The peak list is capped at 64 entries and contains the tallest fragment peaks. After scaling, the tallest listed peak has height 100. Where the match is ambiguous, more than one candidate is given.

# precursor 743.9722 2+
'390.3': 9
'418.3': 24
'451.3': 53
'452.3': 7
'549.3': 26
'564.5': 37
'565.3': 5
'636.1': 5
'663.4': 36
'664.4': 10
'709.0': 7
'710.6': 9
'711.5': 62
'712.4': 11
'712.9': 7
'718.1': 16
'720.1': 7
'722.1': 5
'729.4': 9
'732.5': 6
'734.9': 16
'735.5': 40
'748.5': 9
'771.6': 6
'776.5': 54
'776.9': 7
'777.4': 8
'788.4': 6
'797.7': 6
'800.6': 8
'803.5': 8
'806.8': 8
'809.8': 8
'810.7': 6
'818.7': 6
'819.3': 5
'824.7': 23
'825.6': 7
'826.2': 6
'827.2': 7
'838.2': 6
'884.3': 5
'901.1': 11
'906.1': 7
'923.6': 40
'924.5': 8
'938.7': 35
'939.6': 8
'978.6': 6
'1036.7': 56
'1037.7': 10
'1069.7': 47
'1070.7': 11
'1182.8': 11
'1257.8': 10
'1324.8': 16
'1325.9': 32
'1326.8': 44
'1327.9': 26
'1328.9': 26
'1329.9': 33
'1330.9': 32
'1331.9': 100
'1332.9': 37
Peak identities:
451.3	y1
564.5	y2
711.5	y3
824.7	y4
938.7	y5
1069.7	y6
418.3	b1
549.3	b2
663.4	b3
776.5	b4
923.6	b5
1036.7	b6
390.3	a1
748.5	a4
734.9	parent-H2O^2
452.3	y1 M+1
565.3	y2 M+1
664.4	b3 M+1
712.4	y3 M+1
825.6	y4 M+1
924.5	b5 M+1
939.6	y5 M+1
1037.7	b6 M+1
1070.7	y6 M+1
Rank 1: (tmtpro)-LMNIFLK(tmtpro)
Confidence: 0.99
Modifications: a TMTpro tag on the N-terminus and a TMTpro tag on K7 | Theoretical neutral mass: 1485.9238 Da | Precursor mass error: +4.0 ppm | Cleavages seen: 6 of 6 | Neutral mass: 1485.930 Da | Stretches of unproven order: none

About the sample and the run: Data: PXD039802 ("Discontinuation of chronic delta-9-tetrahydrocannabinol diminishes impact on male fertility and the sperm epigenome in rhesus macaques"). The sample is from Macaca mulatta. Sample conditions: run type: fraction series; material: seminal fluid; mixed conditions: pre-THC, moderate THC, heavy THC and post-discontinuation samples plus pooled reference. Digested with trypsin. The experiment used Orbitrap Fusion as its mass spectrometer. Expect fragment mass errors of up to 0.5 m/z.